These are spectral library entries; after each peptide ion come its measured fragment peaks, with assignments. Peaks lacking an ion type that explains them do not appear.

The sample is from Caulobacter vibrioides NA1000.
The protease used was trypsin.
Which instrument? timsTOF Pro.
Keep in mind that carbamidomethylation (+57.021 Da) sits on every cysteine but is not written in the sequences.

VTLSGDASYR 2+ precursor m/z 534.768
284.160, 2 (int. TLS-H2O) | 296.194, 2 (b3-H2O) | 302.169, 3 (int. TLS) |
408.189, 2 (y3-NH3) | 485.230, 5 (y9++) | 496.253, 10 (y4) |
525.760, 3 (p-H2O++) | 611.275, 4 (y5) | 668.298, 48 (y6) |
737.325, 2 (y7-H2O) | 755.330, 100 (y7) | 850.399, 3 (y8-H2O) |
868.414, 56 (y8) | 952.448, 2 (y9-NH3) | 969.464, 27 (y9)
Probability: 0.99

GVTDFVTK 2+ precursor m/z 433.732
248.162, 22 (y2) | 347.225, 17 (y3) | 396.211, 4 (y7-H2O++) |
424.730, 16 (p-H2O++) | 463.216, 7 (int. VTDF) | 494.298, 37 (y4) |
502.227, 13 (b5-H2O) | 609.323, 53 (y5) | 692.371, 7 (y6-H2O) |
710.373, 100 (y6) | 720.352, 4 (b7)
Probability: 0.99

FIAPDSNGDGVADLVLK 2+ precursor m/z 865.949
233.160, 8 (a2) | 261.156, 9 (b2) | 332.193, 25 (b3) |
658.407, 14 (y6) | 700.355, 100 (y14++) | 726.863, 4 (y15-H2O++) |
735.872, 37 (y15++) | 792.409, 7 (y16++) | 814.501, 4 (y8) |
986.544, 6 (y10) | 1100.584, 13 (y11) | 1259.562, 3 (b13) |
1399.713, 5 (y14) | 1470.730, 60 (y15)
Probability: 0.99

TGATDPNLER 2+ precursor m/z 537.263
304.157, 5 (y2) | 345.142, 5 (int. GATD) | 446.187, 19 (b5) |
449.223, 7 (y8-H2O++) | 477.730, 8 (y9-H2O++) | 531.286, 6 (y4) |
628.339, 100 (y5) | 743.370, 31 (y6) | 844.414, 39 (y7) |
915.439, 3 (y8) | 972.469, 14 (y9)
Probability: 0.99